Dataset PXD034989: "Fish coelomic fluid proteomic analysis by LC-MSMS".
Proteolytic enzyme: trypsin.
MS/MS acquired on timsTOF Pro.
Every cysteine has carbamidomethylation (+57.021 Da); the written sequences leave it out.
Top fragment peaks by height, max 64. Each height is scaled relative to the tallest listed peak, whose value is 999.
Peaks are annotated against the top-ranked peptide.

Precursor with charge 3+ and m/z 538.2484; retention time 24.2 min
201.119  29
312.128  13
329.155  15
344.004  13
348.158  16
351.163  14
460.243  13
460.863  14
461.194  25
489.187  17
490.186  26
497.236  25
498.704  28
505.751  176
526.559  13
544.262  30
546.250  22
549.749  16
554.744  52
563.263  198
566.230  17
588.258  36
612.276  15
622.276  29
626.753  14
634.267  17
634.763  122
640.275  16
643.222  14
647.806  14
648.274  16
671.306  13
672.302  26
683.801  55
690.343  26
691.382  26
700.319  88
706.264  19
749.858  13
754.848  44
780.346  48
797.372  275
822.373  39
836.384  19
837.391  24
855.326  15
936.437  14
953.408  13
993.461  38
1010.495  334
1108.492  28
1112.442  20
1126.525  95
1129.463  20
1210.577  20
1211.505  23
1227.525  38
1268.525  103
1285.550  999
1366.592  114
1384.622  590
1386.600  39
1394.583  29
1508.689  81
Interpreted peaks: y4 at 563.26, y5 +H at 700.32, y6 +P at 797.37, y8 +GR at 1010.50, y8²⁺ at 505.75, y10 +CD at 1285.55, y11 +V at 1384.62, y6-NH3 at 780.35, y8-NH3 at 993.46, y8-NH3²⁺ at 497.24, y9-NH3 at 1108.49, y10-NH3 at 1268.53, y10-NH3²⁺ at 634.76, internal-DGR at 329.16, internal-CDGR at 489.19
Call: DLVCDGRPHCLDR
How sure: 0.99
Precursor error: -0.8 ppm | Intensity explained: 70% | Bond coverage: 6 of 12 | Measured neutral mass: 1611.723 Da